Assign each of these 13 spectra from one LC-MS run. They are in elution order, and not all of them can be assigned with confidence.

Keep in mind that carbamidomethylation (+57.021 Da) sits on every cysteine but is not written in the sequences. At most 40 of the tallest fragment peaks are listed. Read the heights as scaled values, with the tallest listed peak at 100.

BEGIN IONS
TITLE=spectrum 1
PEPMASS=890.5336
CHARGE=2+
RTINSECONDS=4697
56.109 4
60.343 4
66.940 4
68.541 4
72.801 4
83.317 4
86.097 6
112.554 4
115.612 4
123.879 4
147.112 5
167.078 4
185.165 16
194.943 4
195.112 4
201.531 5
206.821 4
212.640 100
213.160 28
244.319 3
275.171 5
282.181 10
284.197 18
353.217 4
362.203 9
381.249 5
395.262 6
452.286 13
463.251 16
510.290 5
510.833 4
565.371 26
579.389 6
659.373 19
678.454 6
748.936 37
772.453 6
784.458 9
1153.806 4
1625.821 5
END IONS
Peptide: VIAPALIDSKLPVTSQK
Confidence: near certain
Elemental formula: C81H142N20O24
Intensity explained: 58%
Bond coverage: 12 of 16
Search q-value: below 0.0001
From protein: phosphopyruvate hydratase (CNAG_03072, J9VGV0)
Order not fixed by the main ion series: V1-I2, D8-K10, P12-V13
Marked peaks:
mz,ion
147.112,y1
275.171,y2
362.203,y3
463.251,y4
659.373,y6
772.453,y7
748.936,y14²⁺
784.458,y15²⁺
213.160,b2
284.197,b3
381.249,b4
452.286,b5
565.371,b6
678.454,b7
185.165,a2
282.181,internal IAP
353.217,internal IAPA
395.262,internal PALI
510.290,internal PALID
86.097,Imm-L/I

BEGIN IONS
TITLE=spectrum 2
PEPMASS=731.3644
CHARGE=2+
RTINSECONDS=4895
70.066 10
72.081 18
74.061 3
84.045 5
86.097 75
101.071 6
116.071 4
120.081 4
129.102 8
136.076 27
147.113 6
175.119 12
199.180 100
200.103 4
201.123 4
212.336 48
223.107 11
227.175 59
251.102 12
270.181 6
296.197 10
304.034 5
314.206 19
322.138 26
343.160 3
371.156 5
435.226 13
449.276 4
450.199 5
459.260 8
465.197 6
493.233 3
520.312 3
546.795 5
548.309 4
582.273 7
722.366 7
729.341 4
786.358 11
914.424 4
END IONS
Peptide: IISYAQGFM(+15.99)LM(+15.99)R
Confidence: near certain
Elemental formula: C65H104N16O18S2
Intensity explained: 77%
Bond coverage: 8 of 11
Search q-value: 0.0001
From protein: 6-phosphogluconate dehydrogenase, decarboxylating (CNAG_07561, J9VI11)
Order not fixed by the main ion series: M9-M11
Marked peaks:
mz,ion
175.119,y1
582.273,y4
729.341,y5
786.358,y6
914.424,y7
493.233,y8²⁺
227.175,b2
314.206,b3
548.309,b5
296.197,b3-H2O
459.260,b4-H2O
199.180,a2
520.312,a5
722.366,prec-H2O²⁺
200.103,internal AQ
201.123,internal IS
223.107,internal SY-CO
251.102,internal SY
322.138,internal SYA
435.226,internal ISYA
450.199,internal SYAQ
84.045,Imm-Q-NH3
86.097,Imm-L/I
101.071,Imm-Q
120.081,Imm-F
136.076,Imm-Y

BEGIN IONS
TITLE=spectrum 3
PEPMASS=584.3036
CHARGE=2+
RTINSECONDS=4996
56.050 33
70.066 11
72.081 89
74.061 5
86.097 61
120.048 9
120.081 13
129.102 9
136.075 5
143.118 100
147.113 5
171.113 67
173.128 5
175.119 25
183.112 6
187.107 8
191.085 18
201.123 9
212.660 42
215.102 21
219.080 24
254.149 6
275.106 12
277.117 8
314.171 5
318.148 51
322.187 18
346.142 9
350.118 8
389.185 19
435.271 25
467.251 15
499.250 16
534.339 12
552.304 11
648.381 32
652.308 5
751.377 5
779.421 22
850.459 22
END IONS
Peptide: AVM(+15.99)AMNVLFR
Confidence: near certain
Elemental formula: C51H86N14O13S2
Intensity explained: 75%
Bond coverage: 8 of 9
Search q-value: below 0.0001
From protein: Argonaute (CNAG_04609, J9VW13)
Order not fixed by the main ion series: A1-V2
Marked peaks:
mz,ion
175.119,y1
322.187,y2
435.271,y3
534.339,y4
648.381,y5
779.421,y6
850.459,y7
499.250,y8²⁺
171.113,b2
318.148,b3
389.185,b4
467.251,y8-CH4SO²⁺
254.149,b3-CH4SO
143.118,a2
552.304,prec-CH4SO²⁺
191.085,internal M(+15.99)A-CO
219.080,internal M(+15.99)A
350.118,internal M(+15.99)AM
72.081,Imm-V
86.097,Imm-L/I
120.081,Imm-F

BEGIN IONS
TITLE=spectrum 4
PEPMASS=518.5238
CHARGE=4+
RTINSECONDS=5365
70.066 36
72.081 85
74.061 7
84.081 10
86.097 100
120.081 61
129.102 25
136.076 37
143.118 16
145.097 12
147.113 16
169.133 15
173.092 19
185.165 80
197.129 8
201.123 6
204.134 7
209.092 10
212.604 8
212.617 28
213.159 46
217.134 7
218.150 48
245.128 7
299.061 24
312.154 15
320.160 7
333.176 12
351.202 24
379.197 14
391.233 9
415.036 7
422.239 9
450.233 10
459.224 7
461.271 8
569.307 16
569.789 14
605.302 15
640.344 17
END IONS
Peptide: LVFPVDYVTADKFDKDAK
Confidence: very likely
Elemental formula: C97H147N21O29
Intensity explained: 75%
Bond coverage: 6 of 17
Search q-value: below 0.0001
From protein: Phosphoglycerate kinase (CNAG_03358, J9VQN8)
Order not fixed by the main ion series: L1-V2, F3-V8, T9-D14
Marked peaks:
mz,ion
147.113,y1
74.061,y1²⁺
218.150,y2
333.176,y3
461.271,y4
569.789,y10²⁺
213.159,b2
129.102,y1-H2O
201.123,y2-NH3
185.165,a2
145.097,internal TA-CO
169.133,internal PV-CO
173.092,internal TA
197.129,internal PV
217.134,internal FP-CO
245.128,internal FP
312.154,internal PVD
459.224,internal FPVD
70.066,Imm-P
72.081,Imm-V
84.081,Imm-K-NH3
86.097,Imm-L/I
120.081,Imm-F
136.076,Imm-Y

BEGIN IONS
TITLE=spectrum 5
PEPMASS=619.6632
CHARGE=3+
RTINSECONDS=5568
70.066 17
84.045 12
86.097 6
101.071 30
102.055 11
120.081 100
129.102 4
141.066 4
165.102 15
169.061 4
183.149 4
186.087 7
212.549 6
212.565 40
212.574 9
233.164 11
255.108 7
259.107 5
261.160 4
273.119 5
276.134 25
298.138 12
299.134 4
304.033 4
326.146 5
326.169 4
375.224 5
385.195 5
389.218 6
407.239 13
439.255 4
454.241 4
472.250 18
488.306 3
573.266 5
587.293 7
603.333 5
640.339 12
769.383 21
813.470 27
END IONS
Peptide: KANSAPAEFQPLDLLDK
Confidence: very likely
Elemental formula: C83H133N21O27
Intensity explained: 74%
Bond coverage: 7 of 16
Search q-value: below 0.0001
From protein: 5-methyltetrahydropteroyltriglutamate--homocysteine S-methyltransferase (CNAG_01890, J9VXF1)
Order not fixed by the main ion series: K1-A5, P6-A7, F9-Q10, P11-L12, L15-K17
Marked peaks:
mz,ion
375.224,y3
488.306,y4
603.333,y5
813.470,y7
407.239,y7²⁺
472.250,b5
640.339,b7
769.383,b8
385.195,b8²⁺
129.102,y1-H2O
454.241,b5-H2O
186.087,internal AN
255.108,internal ANS-H2O
273.119,internal ANS
276.134,internal FQ
298.138,internal PAE
326.169,internal PLD
439.255,internal PLDL
573.266,internal PAEFQ
70.066,Imm-P
84.045,Imm-E-H2O
86.097,Imm-L/I
101.071,Imm-Q
102.055,Imm-E
120.081,Imm-F

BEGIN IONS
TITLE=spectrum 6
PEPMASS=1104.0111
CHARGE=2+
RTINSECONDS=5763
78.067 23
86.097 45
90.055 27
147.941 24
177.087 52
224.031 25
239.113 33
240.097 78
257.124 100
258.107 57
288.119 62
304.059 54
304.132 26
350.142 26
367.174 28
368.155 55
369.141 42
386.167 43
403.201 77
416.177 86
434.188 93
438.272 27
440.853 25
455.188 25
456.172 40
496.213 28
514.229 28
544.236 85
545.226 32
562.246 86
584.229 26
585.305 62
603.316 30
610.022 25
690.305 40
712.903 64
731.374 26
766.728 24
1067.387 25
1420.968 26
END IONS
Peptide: VGVM(+15.99)SIQDAGDSDLLQQQESA
Confidence: very likely
Elemental formula: C89H147N25O38S
Intensity explained: 65%
Bond coverage: 8 of 20
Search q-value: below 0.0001
From protein: Large subunit ribosomal protein L30e (CNAG_00232, J9VG91)
Order not fixed by the main ion series: V1-M4, S5-I6, D8-L15, Q18-E19
Marked peaks:
mz,ion
90.055,y1
177.087,y2
434.188,y4
562.246,y5
690.305,y6
403.201,b4
603.316,b6
731.374,b7
288.119,y3-H2O
416.177,y4-H2O
544.236,y5-H2O
585.305,b6-H2O
240.097,internal QE-H2O
257.124,internal QQ
258.107,internal QE
304.132,internal GVM(+15.99)
368.155,internal QQE-H2O
386.167,internal QQE
514.229,internal QQQE
86.097,Imm-L/I

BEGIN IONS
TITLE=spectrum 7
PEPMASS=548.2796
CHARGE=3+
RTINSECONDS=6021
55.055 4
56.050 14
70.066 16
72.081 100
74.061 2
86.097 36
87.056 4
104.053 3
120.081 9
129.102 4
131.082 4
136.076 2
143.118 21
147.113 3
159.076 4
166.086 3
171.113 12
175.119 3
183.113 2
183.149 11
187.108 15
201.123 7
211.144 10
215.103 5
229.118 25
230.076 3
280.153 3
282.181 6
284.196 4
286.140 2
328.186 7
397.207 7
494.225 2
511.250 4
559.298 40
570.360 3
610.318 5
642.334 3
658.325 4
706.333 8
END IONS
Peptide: LDVPLADNVM(+15.99)PTWR
Confidence: very likely
Elemental formula: C73H115N19O22S
Intensity explained: 78%
Bond coverage: 5 of 13
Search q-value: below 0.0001
From protein: Alcohol dehydrogenase (NADP ) (CNAG_01896, J9VUF9)
Order not fixed by the main ion series: L1-D2, P4-V9, P11-W13
Marked peaks:
mz,ion
175.119,y1
559.298,y4
280.153,y4²⁺
706.333,y5
658.325,y11²⁺
229.118,b2
328.186,b3
642.334,y5-CH4SO
201.123,a2
183.149,internal PL-CO
187.108,internal DV-CO
211.144,internal PL
215.103,internal DV
230.076,internal DN
282.181,internal PLA
397.207,internal PLAD
511.250,internal PLADN
610.318,internal PLADNV
70.066,Imm-P
72.081,Imm-V
74.061,Imm-T
86.097,Imm-L/I
87.056,Imm-N
104.053,Imm-M

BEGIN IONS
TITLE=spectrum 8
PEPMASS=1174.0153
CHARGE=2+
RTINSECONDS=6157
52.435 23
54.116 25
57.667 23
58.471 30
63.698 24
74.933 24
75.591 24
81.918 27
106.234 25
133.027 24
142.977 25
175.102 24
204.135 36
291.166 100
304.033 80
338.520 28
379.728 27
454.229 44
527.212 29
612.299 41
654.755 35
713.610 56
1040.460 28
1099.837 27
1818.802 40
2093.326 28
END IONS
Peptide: LGSSDEDGGEAIFGGIDDSAYSGK
Confidence: toss-up
Marked peaks:
mz,ion
204.135,y2
291.166,y3
454.229,y4
612.299,y6

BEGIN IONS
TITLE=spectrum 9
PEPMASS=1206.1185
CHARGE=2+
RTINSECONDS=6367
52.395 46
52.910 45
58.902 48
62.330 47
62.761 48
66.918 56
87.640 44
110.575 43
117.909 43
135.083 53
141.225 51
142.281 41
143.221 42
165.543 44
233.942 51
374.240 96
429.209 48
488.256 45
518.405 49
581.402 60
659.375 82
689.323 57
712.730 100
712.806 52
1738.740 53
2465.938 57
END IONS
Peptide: ATQQM(+15.99)LNLVNPYVTYGEVNLK
Confidence: toss-up
Marked peaks:
mz,ion
374.240,y3
659.375,y6
429.209,b4
689.323,b6
488.256,internal M(+15.99)LNL

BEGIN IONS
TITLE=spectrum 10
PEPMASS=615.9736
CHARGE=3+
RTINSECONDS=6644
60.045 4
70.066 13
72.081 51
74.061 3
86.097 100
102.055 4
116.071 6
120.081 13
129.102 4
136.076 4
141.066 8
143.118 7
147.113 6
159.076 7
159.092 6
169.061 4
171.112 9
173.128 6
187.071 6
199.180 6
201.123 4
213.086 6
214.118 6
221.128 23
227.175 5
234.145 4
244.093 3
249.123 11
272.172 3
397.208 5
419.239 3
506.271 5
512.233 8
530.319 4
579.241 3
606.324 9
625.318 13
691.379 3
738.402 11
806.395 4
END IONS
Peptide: TFSSSSPDVSLLLDYSK
Confidence: very likely
Elemental formula: C82H128N18O30
Intensity explained: 76%
Bond coverage: 7 of 16
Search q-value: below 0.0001
From protein: Glucose-6-phosphate isomerase (CNAG_03916, J9VJ43)
Order not fixed by the main ion series: T1-F2, S3-L11
Marked peaks:
mz,ion
147.113,y1
74.061,y1²⁺
234.145,y2
397.208,y3
512.233,y4
625.318,y5
738.402,y6
249.123,b2
129.102,y1-H2O
579.241,b6-H2O
221.128,a2
173.128,internal SL-CO
199.180,internal LL-CO
201.123,internal SL
213.086,internal PD
227.175,internal LL
60.045,Imm-S
70.066,Imm-P
72.081,Imm-V
86.097,Imm-L/I
120.081,Imm-F
136.076,Imm-Y

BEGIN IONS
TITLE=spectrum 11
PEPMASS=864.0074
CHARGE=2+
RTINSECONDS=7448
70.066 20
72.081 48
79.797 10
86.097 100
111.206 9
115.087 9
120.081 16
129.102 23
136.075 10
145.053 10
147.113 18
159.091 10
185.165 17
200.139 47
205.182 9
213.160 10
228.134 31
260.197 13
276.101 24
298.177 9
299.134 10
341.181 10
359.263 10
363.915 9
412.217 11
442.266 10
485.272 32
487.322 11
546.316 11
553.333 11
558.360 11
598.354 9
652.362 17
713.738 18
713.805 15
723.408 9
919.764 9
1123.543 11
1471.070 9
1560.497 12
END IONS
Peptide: NISGLLAASGITAAQVLK
Confidence: very likely
Elemental formula: C76H135N21O24
Intensity explained: 61%
Bond coverage: 8 of 17
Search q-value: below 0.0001
From protein: Endoribonuclease L-PSP (CNAG_04066, J9VJH1)
Order not fixed by the main ion series: N1-I2, S3-L5, A7-A13
Marked peaks:
mz,ion
147.113,y1
260.197,y2
359.263,y3
487.322,y4
558.360,y5
228.134,b2
485.272,b5
598.354,b6
129.102,y1-H2O
442.266,y9-NH3²⁺
652.362,b7-NH3
723.408,b8-NH3
200.139,a2
185.165,internal VL-CO
213.160,internal VL
72.081,Imm-V
86.097,Imm-L/I

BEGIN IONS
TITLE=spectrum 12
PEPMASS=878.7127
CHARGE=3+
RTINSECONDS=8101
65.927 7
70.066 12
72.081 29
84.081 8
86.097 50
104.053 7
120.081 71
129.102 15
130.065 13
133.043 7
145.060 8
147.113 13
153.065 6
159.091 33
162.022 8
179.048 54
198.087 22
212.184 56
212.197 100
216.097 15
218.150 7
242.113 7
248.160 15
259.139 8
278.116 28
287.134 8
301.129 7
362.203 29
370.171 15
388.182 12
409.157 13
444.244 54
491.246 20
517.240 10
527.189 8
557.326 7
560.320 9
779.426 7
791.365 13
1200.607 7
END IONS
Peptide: GSAATFNDWEEFGGSTWNWENTK
Confidence: very likely
Elemental formula: C118H156N30O40
Intensity explained: 39%
Bond coverage: 9 of 22
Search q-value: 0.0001
From protein: Glucose-methanol-choline oxidoreductase (CNAG_05258, J9VS38)
Order not fixed by the main ion series: G1-S2, F6-W17, N18-W19
Marked peaks:
mz,ion
147.113,y1
248.160,y2
362.203,y3
491.246,y4
791.365,y6
145.060,b2
216.097,b3
287.134,b4
388.182,b5
129.102,y1-H2O
198.087,b3-H2O
370.171,b5-H2O
517.240,b6-H2O
259.139,a4
84.081,Imm-K-NH3
120.081,Imm-F
159.091,Imm-W

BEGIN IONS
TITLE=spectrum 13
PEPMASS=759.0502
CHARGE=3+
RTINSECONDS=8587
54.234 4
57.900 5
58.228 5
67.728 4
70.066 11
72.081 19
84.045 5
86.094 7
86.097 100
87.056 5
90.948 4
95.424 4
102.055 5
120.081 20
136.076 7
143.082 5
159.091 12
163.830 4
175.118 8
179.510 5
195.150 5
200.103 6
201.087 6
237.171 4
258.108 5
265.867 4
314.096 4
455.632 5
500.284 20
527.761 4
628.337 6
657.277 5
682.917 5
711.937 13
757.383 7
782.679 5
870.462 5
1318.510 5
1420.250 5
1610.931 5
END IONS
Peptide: ASWDAATNTFNLIIEQPIDR
Confidence: very likely
Elemental formula: C101H155N27O33
Intensity explained: 59%
Bond coverage: 5 of 19
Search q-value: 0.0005
From protein: Probable phosphatase HAD1 (HAD1, J9VX38)
Order not fixed by the main ion series: A1-I13, P17-D19
Marked peaks:
mz,ion
175.118,y1
500.284,y4
628.337,y5
757.383,y6
870.462,y7
143.082,internal AA
258.108,internal EQ
70.066,Imm-P
84.045,Imm-E-H2O
86.097,Imm-L/I
87.056,Imm-N
102.055,Imm-E
120.081,Imm-F
159.091,Imm-W

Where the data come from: The sample was sourced from Cryptococcus neoformans VNI. The study asks how combined iron and copper exposure changes the cytoplasmic proteome of two clinical isolates of Cryptococcus neoformans var. grubii VNI with high and low pathogenicity. Each isolate was grown in minimal medium with or without 50 µM iron plus 500 µM copper, in four biological replicates, and the conditions were compared by label-free quantitative proteomics. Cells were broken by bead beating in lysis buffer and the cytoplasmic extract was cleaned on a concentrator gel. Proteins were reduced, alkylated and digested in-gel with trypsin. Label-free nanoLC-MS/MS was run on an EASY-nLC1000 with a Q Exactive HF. The sample: strain: clinical isolate 2807 (VNI); material: cytoplasmic protein extract of yeast cells; medium: minimal medium. The enzyme used for digestion was trypsin. Measurements were performed with Q Exactive HF as the instrument.